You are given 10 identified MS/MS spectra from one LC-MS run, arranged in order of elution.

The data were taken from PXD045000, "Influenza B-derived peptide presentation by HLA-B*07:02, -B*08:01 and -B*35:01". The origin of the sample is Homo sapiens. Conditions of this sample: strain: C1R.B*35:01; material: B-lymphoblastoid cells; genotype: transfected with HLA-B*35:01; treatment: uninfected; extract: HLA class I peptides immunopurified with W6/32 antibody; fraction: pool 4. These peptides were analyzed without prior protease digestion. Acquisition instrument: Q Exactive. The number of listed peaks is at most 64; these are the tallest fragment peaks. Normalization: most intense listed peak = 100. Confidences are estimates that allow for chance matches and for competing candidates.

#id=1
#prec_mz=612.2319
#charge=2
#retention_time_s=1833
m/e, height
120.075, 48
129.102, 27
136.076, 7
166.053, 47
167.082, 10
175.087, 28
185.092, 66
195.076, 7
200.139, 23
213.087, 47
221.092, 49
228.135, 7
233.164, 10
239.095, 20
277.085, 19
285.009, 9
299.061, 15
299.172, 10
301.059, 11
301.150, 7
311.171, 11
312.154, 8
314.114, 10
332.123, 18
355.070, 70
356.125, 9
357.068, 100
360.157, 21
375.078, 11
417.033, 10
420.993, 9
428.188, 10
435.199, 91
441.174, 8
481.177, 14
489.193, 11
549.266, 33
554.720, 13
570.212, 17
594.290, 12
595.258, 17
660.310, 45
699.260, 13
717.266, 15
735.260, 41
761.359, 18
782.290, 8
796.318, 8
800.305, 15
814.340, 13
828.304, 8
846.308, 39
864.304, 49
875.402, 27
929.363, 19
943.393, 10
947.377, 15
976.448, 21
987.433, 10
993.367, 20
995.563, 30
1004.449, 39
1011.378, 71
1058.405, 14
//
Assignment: DPFESHTDEM[Oxidation]
Assignment confidence: near certain, 99%
Modifications: oxidation on M10
Error: +3.6 ppm
Share of listed intensity explained: 33%
Backbone bonds with an ion: 7 of 9
Source protein: ATP-binding cassette sub-family C member 12 (ABCC12, Q96J65)
Location: 1216-1225
Ion assignments: y8 1011.378; a2 185.092; y7 864.304; b2 213.087; y1 166.053; y6 735.260; b3 360.157; y8-H2O 993.367; y2-H2O 277.085; b8 929.363; y7-CH4SO 800.305; y8-CH4SO 947.377; b9 1058.405; b7 814.340; y9^2 554.720; b4 489.193; internal-SHTD 441.174; b7-H2O 796.318; b2-H2O 195.076

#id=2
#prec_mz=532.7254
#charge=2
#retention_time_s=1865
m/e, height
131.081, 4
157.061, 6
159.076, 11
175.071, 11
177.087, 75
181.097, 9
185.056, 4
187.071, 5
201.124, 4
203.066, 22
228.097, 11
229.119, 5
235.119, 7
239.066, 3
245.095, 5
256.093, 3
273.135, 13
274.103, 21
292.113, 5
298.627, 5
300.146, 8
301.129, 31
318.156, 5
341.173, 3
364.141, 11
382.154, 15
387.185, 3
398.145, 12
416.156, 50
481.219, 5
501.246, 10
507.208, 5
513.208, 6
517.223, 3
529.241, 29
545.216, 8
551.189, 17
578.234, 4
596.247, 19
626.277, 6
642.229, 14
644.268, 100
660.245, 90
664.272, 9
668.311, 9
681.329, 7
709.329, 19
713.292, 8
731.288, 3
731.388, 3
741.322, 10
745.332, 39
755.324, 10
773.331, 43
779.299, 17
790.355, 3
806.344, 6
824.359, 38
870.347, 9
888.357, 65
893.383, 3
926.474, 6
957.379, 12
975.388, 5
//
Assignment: M[Oxidation]PHYDIDSA
Assignment confidence: near certain, 99%
Modifications: oxidation on M1
Error: +7.7 ppm
Share of listed intensity explained: 63%
Backbone bonds with an ion: 7 of 8
Source protein: Protein regulator of cytokinesis 1 (PRC1, O43663)
Location: 137-145
Ion assignments: b5 660.245; y2 177.087; b7 888.357; internal-HYD 416.156; b6 773.331; a6 745.332; b7-CH4SO 824.359; internal-HYDI 529.241; y3-H2O 274.103; b5-CH4SO 596.247; b6-CH4SO 709.329; b3 382.154; b5-H2O 642.229; b8-H2O 957.379; b3-H2O 364.141; y2-H2O 159.076; internal-PHYDID 741.322; b6-H2O 755.324; b7-H2O 870.347; b2-CH4SO 181.097; b4 545.216; internal-PHYD 513.208; b8 975.388; b3-CH4SO 318.156; y3 292.113; b2 245.095; internal-YDID 507.208; b4-CH4SO 481.219; a4 517.223; y4-H2O 387.185

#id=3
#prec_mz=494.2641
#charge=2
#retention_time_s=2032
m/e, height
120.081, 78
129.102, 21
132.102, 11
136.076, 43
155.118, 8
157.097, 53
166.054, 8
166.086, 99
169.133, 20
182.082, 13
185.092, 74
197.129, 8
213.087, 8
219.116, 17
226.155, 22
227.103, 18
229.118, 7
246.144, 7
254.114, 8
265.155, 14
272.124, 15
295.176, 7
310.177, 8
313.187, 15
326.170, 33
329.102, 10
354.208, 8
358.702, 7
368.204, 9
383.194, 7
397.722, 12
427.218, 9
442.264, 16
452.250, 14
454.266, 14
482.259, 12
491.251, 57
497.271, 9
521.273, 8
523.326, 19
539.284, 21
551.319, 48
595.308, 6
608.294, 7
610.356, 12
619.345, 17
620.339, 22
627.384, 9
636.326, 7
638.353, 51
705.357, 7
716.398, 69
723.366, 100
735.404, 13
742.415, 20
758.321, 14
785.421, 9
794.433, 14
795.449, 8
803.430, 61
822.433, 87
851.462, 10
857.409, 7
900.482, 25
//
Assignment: SPSPKPEVF
Assignment confidence: near certain, 99%
Modifications: none
Error: +6.4 ppm
Share of listed intensity explained: 66%
Backbone bonds with an ion: 7 of 8
Source protein: Ankyrin repeat domain-containing protein 12 (ANKRD12, Q6UB98)
Location: 1343-1351
Ion assignments: b7 723.366; y1 166.086; b8 822.433; immonium F 120.081; b2 185.092; y6 716.398; y7 803.430; y4 491.251; a2 157.097; internal-PKPEV 551.319; internal-PEV 326.170; y8 900.482; internal-PK 226.155; internal-PE 227.103; y5 619.345; internal-SPK 313.187; b3 272.124; internal-KPEV 454.266; y2 265.155; internal-PKPE 452.250; y7-H2O 785.421; b5 497.271; y5^2 310.177; b3-H2O 254.114; y6^2 358.702; internal-SPK-H2O 295.176; b7-H2O 705.357; internal-EV 229.118

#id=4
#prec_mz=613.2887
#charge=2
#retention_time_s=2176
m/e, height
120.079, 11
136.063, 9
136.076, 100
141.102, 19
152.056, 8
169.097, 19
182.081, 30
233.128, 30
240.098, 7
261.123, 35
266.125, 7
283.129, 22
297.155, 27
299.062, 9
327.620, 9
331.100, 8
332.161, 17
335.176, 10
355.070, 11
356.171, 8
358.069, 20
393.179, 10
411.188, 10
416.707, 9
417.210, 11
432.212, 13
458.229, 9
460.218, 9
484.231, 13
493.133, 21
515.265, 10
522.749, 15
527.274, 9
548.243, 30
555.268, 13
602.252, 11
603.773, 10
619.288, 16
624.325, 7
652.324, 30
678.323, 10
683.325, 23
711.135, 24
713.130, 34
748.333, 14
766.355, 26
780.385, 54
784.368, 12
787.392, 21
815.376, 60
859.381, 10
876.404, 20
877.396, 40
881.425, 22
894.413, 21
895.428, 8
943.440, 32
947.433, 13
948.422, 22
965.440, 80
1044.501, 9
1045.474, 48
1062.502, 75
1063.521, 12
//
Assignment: YPAQFAHQTY
Assignment confidence: near certain, 99%
Modifications: none
Error: +5.3 ppm
Share of listed intensity explained: 71%
Backbone bonds with an ion: 9 of 9
Source protein: Homeodomain-interacting protein kinase 2 (HIPK2, Q9H2X6)
Location: 1163-1172
Ion assignments: immonium Y 136.076; y8 965.440; y9 1062.502; b7 815.376; y9-NH3 1045.474; y7-NH3 877.396; b2 261.123; b8 943.440; a2 233.128; y1 182.081; internal-PAQFAH 652.324; y4 548.243; internal-PAQ 297.155; y6 766.355; y2 283.129; y8-NH3 948.422; y7 894.413; a7 787.392; y7-H2O 876.404; internal-PA 169.097; internal-PA-CO 141.102; b3 332.161; y5 619.288; b9^2 522.749; y6-H2O 748.333; internal-QFAH 484.231; y8-H2O 947.433; immonium F 120.079; y5-NH3 602.252; internal-PAQFA 515.265; y3 411.188; y3-H2O 393.179; b6 678.323; b4 460.218; b9 1044.501; internal-FAH 356.171; internal-HQ 266.125

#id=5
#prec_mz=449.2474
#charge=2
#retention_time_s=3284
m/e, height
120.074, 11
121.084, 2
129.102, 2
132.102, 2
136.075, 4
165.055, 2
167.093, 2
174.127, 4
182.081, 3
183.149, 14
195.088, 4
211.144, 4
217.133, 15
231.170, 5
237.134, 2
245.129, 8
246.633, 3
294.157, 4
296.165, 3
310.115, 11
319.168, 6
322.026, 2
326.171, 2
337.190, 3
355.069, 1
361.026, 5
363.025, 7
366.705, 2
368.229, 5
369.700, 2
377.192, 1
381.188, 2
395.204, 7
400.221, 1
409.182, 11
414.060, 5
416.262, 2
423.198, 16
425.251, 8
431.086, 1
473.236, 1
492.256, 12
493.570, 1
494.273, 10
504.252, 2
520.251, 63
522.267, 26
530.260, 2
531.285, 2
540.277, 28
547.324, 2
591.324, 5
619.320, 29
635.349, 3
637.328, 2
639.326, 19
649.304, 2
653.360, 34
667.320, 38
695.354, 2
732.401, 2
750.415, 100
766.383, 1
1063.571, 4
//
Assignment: FPLDGHVL
Assignment confidence: near certain, 99%
Modifications: none
Error: +5.2 ppm
Share of listed intensity explained: 79%
Backbone bonds with an ion: 7 of 7
Source protein: Zyxin (ZYX, Q15942)
Location: 554-561
Ion assignments: y7 750.415; internal-PLDGH 520.251; b6 667.320; y6 653.360; internal-PLDGHV 619.320; y5 540.277; y5-H2O 522.267; a6 639.326; internal-LDGH 423.198; a2 217.133; internal-PL-CO 183.149; internal-DGHV 409.182; internal-DGH 310.115; y4 425.251; b2 245.129; y2 231.170; y3 368.229; internal-PL 211.144; internal-GHV 294.157; internal-GH 195.088; y6-H2O 635.349; internal-PLD 326.171; y1 132.102; y7-H2O^2 366.705; y7-H2O 732.401; internal-HV 237.134; internal-GH-CO 167.093; b6-H2O 649.304; b5 530.260; b7 766.383; b4 473.236

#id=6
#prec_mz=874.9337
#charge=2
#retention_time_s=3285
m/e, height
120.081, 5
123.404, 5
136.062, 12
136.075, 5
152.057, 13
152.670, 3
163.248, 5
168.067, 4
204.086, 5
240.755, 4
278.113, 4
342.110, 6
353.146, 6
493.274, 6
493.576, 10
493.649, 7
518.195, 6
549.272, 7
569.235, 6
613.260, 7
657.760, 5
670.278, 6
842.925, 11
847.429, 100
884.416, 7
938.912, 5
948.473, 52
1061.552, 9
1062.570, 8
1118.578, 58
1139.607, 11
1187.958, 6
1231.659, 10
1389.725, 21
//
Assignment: M[Oxidation]PDGTLGLTPPTTERF
Assignment confidence: very likely, 90%
Modifications: oxidation on M1
Error: +4.4 ppm
Share of listed intensity explained: 70%
Backbone bonds with an ion: 6 of 15
Source protein: Non-POU domain-containing octamer-binding protein (NONO, Q15233)
Location: 420-435
Ion assignments: y7 847.429; y10 1118.578; y8 948.473; y13 1389.725; prec-CH4SO^2 842.925; y11 1231.659; y9 1061.552; b6-H2O 613.260; b9-H2O 884.416; b3-H2O 342.110; b5 518.195; b7-H2O 670.278; b4-CH4SO 353.146; immonium F 120.081

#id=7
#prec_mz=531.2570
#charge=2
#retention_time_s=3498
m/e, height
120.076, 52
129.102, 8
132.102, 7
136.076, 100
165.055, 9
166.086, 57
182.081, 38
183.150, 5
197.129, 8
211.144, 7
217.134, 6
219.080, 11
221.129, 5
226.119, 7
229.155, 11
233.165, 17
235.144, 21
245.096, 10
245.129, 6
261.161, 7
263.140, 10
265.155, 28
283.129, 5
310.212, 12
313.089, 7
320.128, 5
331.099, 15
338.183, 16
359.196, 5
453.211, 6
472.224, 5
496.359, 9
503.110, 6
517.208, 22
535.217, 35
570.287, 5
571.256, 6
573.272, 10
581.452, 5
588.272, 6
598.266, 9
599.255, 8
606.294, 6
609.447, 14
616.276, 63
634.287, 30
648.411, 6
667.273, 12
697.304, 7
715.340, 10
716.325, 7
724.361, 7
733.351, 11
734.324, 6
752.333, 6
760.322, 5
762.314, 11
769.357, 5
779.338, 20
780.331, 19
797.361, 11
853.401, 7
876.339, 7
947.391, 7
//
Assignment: M[Oxidation]ATNTVYVF
Assignment confidence: near certain, 99%
Modifications: oxidation on M1
Error: +9.0 ppm
Share of listed intensity explained: 50%
Backbone bonds with an ion: 6 of 8
Source protein: DNA-directed RNA polymerase II subunit RPB2 (POLR2B, P30876)
Location: 200-208
Ion assignments: immonium Y 136.076; b6-H2O 616.276; y1 166.086; b5 535.217; b6 634.287; y2 265.155; b5-H2O 517.208; internal-VY-CO 235.144; b7-H2O 779.338; b7-NH3 780.331; b2 219.080; b7-CH4SO 733.351; internal-VY 263.140; y6-H2O 724.361; a6 606.294; b3 320.128; b6-CH4SO 570.287

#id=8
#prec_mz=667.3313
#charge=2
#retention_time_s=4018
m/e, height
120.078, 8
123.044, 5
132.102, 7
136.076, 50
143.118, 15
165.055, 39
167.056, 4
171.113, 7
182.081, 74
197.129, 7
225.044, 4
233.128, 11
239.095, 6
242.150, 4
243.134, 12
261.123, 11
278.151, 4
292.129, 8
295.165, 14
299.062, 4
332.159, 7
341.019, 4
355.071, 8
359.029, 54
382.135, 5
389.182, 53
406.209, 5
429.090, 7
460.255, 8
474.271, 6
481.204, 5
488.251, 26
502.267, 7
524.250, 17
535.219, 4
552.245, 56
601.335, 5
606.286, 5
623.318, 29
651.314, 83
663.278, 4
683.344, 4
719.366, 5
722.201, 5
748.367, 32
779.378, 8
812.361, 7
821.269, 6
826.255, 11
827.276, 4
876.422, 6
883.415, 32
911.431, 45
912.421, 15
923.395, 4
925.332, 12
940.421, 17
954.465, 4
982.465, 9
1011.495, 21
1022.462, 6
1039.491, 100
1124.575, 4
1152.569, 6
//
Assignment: VPYQYPYAGLY
Assignment confidence: near certain, 99%
Modifications: none
Error: +6.7 ppm
Share of listed intensity explained: 67%
Backbone bonds with an ion: 8 of 10
Source protein: Pleckstrin homology domain-containing family B member 2 (PLEKHB2, Q96CS7)
Location: 170-180
Ion assignments: b9 1039.491; b5 651.314; y1 182.081; internal-PYQY 552.245; internal-PYQ 389.182; immonium Y 136.076; b7 911.431; b6 748.367; a5 623.318; b4 488.251; a9 1011.495; internal-GL-CO 143.118; y2 295.165; internal-PY-CO 233.128; internal-PY 261.123; b8 982.465; internal-YQ 292.129; a4 460.255; internal-PYQYPY 812.361; internal-PYA 332.159; internal-GL 171.113; b2 197.129; internal-PYAGL 502.267; b9-NH3 1022.462; b10 1152.569; a10 1124.575; internal-AGL 242.150; y6 683.344

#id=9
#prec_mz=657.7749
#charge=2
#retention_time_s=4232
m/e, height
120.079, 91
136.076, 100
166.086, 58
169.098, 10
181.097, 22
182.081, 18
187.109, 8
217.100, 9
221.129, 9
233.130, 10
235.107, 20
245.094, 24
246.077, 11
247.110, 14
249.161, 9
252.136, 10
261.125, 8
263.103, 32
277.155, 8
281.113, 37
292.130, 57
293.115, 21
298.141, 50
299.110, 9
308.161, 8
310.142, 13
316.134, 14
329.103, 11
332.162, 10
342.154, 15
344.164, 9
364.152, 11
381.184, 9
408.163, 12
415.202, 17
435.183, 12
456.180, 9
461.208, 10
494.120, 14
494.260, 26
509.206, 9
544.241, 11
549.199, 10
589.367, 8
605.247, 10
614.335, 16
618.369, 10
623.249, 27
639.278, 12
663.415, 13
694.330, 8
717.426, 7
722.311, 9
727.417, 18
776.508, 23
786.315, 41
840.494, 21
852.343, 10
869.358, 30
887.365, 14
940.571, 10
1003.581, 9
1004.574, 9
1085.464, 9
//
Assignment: M[Oxidation]PYTNYTFDF
Assignment confidence: near certain, 99%
Modifications: oxidation on M1
Error: +5.9 ppm
Share of listed intensity explained: 48%
Backbone bonds with an ion: 8 of 9
Ion assignments: immonium Y 136.076; immonium F 120.079; y1 166.086; b6 786.315; y2 281.113; y2-H2O 263.103; b7-H2O 869.358; b5 623.249; b2 245.094; b2-CH4SO 181.097; b7 887.365; b3 408.163; internal-PYTNY 639.278; internal-TFD 364.152; internal-PY-CO 233.130; b5-H2O 605.247; a2 217.100; b6-CH4SO 722.311; b9-CH4SO 1085.464; b4 509.206; internal-PY 261.125
Likely also present: M[Oxidation]PAVKAIIYQY, charge 2, m/z 656.86; its peaks: y1 182.081; y2 310.142; b3 316.134; b4 415.202; b6 614.335; b7 727.417

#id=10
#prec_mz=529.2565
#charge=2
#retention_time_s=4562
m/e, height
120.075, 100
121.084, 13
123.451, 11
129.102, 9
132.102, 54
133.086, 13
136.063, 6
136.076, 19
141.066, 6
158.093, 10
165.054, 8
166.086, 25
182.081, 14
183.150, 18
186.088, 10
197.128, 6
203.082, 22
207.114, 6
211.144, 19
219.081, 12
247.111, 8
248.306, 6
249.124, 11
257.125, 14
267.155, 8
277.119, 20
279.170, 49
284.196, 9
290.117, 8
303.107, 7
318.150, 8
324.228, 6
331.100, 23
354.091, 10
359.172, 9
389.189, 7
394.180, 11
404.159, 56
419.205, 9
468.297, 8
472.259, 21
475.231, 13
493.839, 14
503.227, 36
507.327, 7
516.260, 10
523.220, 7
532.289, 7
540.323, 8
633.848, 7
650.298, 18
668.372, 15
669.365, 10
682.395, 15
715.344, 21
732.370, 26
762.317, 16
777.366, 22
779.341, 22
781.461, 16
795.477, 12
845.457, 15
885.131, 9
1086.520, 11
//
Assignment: NAAM[Oxidation]VFEFL
Assignment confidence: near certain, 99%
Modifications: oxidation on M4
Error: +3.2 ppm
Share of listed intensity explained: 35%
Backbone bonds with an ion: 7 of 8
Source protein: AP-2 complex subunit mu (AP2M1, Q96CW1)
Location: 74-82
Ion assignments: b4 404.159; y1 132.102; y2 279.170; b5 503.227; b7 779.341; b7-CH4SO 715.344; b6 650.298; b7-NH3 762.317; b3 257.125; a5 475.231; internal-M[Oxidation]VF 394.180; a2 158.093; b2 186.088; internal-AM[Oxidation]V 318.150; internal-AAM[Oxidation] 290.117; internal-M[Oxidation]VFE 523.220; internal-AAM[Oxidation]V 389.189